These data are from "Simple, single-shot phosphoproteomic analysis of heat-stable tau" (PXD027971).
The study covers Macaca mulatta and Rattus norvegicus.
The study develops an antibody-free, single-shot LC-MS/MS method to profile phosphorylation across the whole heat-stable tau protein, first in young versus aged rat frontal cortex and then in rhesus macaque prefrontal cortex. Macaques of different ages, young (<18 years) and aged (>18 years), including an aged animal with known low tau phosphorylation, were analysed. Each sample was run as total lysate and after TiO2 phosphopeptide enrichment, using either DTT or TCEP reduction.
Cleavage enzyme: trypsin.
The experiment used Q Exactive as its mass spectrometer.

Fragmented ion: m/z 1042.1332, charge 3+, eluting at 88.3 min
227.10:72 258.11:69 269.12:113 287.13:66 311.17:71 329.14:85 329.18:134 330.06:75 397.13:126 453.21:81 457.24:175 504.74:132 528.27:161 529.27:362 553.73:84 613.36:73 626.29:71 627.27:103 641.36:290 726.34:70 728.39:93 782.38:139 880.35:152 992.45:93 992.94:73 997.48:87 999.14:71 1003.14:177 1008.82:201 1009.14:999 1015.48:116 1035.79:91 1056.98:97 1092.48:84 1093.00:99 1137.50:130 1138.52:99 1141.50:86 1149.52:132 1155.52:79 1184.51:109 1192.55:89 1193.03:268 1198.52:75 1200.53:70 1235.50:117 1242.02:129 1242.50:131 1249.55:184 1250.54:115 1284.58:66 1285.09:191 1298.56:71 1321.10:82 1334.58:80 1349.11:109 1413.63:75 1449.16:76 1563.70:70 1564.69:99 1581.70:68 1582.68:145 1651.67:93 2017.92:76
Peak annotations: 453.21 (y3 +YDR); 627.27 (y5 +SS); 726.34 (y6 +V); 1242.02 (y24 2+); 1298.56 (y25 2+ +L); 329.18 (b3 +KAE); 457.24 (b5 +GA); 528.27 (b6 +A); 641.36 (b7 +L); 728.39 (b8 +S); 504.74 (y9-H2O 2+); 626.29 (y12-H2O 2+); 1056.98 (y21-H3PO4 2+); 1092.48 (y22-H3PO4 2+); 1149.52 (y23-H3PO4 2+); 1193.03 (y24-H3PO4 2+); 1285.09 (y26-H3PO4 2+); 1349.11 (y28-H3PO4 2+); 1413.63 (y29-H3PO4 2+); 1449.16 (y30-H3PO4 2+); 311.17 (b3-H2O); 613.36 (a7); 1009.14 (parent-H3PO4 3+); 1035.79 (parent-H2O 3+); 258.11 (internal AEG); 329.14 (internal AEGA)
Best hit: KAEGAALSNAT[Phospho]GAVESTSQ[Deamidated]AGDRGSVSSYDR at M+1 - more likely than not / KAEGAALSN[Deamidated]AT[Phospho]GAVESTSQAGDRGSVSSYDR at M+1 - less likely
Measured neutral mass: 3123.378 Da (M+1 peak)